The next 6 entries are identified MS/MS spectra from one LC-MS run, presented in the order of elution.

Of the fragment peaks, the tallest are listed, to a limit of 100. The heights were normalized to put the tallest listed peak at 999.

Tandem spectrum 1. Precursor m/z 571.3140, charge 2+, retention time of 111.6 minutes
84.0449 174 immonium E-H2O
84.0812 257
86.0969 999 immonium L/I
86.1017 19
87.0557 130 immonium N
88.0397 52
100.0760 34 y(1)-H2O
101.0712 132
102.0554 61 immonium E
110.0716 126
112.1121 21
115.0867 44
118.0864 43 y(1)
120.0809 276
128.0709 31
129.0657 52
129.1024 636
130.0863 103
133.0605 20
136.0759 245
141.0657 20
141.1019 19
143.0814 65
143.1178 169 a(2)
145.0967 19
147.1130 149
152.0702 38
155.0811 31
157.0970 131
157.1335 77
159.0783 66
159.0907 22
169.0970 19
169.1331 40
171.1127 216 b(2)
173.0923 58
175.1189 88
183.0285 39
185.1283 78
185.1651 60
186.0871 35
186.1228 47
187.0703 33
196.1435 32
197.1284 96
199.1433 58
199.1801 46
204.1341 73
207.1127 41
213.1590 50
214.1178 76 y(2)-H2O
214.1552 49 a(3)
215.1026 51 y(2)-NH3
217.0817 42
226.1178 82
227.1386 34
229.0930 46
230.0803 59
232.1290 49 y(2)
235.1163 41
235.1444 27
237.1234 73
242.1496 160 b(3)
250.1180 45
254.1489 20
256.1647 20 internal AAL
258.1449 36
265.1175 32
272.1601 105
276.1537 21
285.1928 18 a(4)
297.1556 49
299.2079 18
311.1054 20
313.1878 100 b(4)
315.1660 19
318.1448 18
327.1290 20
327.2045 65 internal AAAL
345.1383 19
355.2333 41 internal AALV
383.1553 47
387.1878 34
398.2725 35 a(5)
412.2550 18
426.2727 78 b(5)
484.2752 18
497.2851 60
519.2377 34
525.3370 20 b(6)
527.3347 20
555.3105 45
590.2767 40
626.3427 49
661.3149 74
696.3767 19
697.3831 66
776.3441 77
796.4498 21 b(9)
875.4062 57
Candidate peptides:
* VAAALVEAANNV - 90%

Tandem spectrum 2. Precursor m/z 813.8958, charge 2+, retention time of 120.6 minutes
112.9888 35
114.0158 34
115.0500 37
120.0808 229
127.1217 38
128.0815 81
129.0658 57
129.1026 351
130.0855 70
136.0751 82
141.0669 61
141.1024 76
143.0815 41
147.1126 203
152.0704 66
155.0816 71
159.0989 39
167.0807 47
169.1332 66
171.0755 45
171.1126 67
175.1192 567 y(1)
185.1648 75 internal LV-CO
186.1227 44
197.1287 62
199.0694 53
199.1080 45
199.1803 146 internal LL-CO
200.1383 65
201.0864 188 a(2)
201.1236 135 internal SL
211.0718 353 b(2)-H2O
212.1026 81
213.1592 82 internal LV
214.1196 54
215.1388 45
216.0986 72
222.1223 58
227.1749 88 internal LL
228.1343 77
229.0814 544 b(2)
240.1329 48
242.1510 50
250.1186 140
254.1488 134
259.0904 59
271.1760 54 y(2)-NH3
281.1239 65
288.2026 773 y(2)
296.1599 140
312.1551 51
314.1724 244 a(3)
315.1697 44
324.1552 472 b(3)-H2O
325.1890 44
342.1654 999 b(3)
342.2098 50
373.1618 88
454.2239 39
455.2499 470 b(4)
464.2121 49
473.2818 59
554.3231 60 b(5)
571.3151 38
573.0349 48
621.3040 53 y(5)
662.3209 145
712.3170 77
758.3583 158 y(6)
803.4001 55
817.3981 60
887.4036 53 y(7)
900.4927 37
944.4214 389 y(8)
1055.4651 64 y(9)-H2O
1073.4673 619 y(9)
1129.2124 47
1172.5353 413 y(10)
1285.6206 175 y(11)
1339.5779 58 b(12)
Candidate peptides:
* [Delta:H(2)C(2)]-DSLLVEGEHSMDLR - 85%
* none of these - 15%

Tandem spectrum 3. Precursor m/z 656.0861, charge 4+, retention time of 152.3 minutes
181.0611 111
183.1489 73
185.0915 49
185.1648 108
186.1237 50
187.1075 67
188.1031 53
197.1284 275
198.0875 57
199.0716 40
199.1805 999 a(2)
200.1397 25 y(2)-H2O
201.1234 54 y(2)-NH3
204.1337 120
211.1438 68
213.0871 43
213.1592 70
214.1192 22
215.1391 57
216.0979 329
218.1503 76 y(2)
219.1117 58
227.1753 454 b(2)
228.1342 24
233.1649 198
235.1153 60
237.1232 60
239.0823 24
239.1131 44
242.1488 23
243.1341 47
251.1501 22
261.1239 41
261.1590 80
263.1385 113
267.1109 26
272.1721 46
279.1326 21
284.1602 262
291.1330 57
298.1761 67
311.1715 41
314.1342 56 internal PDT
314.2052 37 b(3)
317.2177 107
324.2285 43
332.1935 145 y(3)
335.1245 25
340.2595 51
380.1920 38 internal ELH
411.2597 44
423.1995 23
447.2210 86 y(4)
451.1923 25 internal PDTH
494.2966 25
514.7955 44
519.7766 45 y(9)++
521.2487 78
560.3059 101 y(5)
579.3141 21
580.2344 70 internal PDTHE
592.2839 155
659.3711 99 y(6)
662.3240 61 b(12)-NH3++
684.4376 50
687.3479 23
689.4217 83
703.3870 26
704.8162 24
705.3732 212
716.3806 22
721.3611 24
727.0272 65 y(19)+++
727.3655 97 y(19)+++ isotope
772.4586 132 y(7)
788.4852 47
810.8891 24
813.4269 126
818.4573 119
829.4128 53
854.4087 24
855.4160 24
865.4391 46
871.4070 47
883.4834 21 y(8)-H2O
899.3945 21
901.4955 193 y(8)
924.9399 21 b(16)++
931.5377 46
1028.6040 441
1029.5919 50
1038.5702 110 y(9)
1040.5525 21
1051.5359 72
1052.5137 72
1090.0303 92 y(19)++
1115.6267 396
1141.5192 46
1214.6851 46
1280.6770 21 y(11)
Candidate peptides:
* LLSQPDTHEGYVELHELVLDNAK isolated at M+1 - 98%

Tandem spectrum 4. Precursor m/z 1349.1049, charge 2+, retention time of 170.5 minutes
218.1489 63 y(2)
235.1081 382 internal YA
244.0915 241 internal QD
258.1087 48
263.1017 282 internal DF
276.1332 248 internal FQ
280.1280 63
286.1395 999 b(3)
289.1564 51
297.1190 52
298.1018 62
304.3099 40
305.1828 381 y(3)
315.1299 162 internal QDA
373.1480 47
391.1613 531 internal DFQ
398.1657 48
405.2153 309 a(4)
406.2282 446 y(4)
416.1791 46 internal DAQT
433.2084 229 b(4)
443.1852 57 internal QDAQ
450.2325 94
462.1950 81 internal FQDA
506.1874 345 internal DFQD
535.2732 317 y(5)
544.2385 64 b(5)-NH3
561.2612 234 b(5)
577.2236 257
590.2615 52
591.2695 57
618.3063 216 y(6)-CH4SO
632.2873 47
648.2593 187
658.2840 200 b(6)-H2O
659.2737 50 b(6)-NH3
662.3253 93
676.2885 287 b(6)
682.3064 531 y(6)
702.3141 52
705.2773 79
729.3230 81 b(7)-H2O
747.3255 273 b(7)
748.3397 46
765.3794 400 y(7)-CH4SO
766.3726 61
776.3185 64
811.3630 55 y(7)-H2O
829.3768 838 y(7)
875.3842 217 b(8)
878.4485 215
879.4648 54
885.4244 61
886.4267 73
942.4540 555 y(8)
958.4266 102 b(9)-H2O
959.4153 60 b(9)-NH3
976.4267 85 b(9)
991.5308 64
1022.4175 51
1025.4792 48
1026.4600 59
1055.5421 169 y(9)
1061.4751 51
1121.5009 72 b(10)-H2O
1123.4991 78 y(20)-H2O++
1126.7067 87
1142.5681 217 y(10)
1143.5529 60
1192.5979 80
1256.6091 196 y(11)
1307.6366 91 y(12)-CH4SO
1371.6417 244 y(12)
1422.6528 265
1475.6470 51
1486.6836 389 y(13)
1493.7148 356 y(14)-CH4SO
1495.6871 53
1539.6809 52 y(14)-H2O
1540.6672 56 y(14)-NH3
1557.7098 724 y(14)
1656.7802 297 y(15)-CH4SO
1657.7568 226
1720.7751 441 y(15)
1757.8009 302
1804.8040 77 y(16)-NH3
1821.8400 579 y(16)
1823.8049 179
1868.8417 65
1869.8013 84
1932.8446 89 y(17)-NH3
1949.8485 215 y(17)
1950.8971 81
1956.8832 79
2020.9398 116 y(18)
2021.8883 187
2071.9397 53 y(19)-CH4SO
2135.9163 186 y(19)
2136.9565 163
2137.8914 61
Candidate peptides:
* AVDFQDAQTYADDNSLLFM[Oxidation]ETSAK isolated at M+1 - 99%

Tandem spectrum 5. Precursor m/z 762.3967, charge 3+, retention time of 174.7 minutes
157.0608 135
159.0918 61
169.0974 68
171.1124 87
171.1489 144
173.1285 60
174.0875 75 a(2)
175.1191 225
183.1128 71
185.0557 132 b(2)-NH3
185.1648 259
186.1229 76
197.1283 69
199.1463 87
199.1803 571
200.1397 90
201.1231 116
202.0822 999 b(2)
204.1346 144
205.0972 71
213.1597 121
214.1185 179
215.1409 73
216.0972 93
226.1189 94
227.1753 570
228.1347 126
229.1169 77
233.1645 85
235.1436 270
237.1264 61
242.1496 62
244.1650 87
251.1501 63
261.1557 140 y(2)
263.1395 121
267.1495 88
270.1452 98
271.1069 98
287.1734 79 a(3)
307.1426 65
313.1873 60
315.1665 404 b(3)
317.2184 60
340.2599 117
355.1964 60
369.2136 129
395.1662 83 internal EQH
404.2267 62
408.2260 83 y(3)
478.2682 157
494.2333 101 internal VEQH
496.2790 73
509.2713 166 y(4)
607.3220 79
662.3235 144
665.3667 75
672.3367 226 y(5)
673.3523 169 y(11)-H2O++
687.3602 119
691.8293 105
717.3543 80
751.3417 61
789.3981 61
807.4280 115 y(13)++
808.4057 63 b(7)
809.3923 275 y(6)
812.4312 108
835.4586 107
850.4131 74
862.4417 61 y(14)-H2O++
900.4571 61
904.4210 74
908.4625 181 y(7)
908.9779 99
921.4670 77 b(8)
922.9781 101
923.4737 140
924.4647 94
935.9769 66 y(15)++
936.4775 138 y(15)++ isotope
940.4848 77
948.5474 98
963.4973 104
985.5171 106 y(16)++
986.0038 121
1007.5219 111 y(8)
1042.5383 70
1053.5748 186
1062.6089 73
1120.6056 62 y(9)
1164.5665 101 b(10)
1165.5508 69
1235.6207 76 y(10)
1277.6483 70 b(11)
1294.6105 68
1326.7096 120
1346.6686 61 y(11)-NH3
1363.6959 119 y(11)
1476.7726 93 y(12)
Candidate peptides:
* SNLVEQHIQDIVVHYTFNK isolated at M+1 - 99%

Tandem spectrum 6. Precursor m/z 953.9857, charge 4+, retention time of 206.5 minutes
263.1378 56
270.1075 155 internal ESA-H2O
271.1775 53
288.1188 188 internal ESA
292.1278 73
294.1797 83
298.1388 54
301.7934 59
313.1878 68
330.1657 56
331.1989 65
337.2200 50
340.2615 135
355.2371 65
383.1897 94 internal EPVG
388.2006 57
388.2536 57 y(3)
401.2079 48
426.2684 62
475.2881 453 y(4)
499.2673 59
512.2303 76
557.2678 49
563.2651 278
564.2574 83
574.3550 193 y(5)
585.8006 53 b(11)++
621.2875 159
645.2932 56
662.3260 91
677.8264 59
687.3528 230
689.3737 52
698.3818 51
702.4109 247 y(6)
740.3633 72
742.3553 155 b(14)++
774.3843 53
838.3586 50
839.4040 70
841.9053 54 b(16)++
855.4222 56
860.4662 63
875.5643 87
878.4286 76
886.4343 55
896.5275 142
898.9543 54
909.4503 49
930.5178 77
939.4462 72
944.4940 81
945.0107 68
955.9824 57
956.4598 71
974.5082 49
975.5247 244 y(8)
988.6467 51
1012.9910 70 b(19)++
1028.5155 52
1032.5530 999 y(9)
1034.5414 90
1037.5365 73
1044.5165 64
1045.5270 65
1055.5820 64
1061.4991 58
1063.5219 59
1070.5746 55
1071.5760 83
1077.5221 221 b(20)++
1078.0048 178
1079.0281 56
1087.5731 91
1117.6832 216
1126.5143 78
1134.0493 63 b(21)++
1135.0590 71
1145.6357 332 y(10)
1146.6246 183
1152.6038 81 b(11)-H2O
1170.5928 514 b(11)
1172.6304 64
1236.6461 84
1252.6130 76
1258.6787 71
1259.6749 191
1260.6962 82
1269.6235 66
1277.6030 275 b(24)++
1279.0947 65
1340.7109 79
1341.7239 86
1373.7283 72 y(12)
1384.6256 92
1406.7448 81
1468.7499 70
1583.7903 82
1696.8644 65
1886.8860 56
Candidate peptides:
* KKEPVGTDESVPESAQNLDELTADILGC[Carbamidomethyl]LQVSQIK isolated at M+1 - 90%

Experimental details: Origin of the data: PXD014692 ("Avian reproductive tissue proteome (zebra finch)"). The sample was obtained from Taeniopygia guttata. The sample: run type: fraction series; extract: RIPA buffer protein extract, SDS-PAGE in-gel tryptic digest. The protease here was trypsin. Run on Q Exactive, fragmented with HCD.